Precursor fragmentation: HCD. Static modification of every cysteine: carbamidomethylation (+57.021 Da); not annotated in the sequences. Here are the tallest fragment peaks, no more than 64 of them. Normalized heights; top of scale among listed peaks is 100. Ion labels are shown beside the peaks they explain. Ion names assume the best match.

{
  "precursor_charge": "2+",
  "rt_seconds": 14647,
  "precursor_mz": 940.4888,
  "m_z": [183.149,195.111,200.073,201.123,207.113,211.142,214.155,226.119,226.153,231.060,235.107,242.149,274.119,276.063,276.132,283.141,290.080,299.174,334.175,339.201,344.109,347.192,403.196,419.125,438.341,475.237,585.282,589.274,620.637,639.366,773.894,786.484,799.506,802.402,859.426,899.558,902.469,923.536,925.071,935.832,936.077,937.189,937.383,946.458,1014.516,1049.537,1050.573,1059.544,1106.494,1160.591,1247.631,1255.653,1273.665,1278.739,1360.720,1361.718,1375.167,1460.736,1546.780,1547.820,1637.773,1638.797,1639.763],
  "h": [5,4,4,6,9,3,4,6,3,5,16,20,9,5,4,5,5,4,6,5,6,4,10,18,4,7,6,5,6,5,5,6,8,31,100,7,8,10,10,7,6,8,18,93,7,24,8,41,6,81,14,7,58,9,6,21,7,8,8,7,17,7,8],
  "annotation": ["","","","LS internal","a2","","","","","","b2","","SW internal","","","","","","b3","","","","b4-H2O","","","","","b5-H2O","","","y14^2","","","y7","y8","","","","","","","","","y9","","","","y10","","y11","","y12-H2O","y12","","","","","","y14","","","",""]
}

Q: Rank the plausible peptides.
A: SFVSWLTLSGPEQSSVR
Conf.: very high, 99%
Other contenders: none

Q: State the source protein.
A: Golgi-specific brefeldin A-resistance guanine nucleotide exchange factor 1 (GBF1, Q92538), residues 1079 to 1095.